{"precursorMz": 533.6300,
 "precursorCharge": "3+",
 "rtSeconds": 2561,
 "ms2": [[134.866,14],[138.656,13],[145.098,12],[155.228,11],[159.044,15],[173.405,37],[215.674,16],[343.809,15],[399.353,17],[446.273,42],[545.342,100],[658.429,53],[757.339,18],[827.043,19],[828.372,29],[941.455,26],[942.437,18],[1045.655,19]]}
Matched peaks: 446.27 y4; 545.34 y5; 658.43 y6; 757.34 b7; 828.37 b8; 941.46 b9
First choice: LQEDGVDALLVTLGR
Match confidence: very likely, 90%
Could also be: -
Formula: C69H119N19O24
Error: +0.4 ppm
Matched intensity: 57%
Bond coverage: 5 of 14
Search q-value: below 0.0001
From protein: Putative peptidase (FEAC_01050, A0A0D8FXW7)
Species: Ferrimicrobium acidiphilum

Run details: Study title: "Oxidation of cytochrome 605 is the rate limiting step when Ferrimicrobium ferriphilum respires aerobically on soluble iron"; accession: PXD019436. Sample: Ferrimicrobium acidiphilum DSM 19497. Recorded for this sample: strain: DSM 19497; material: cells. Proteolysis was carried out with trypsin. These are HCD spectra acquired on Orbitrap Fusion.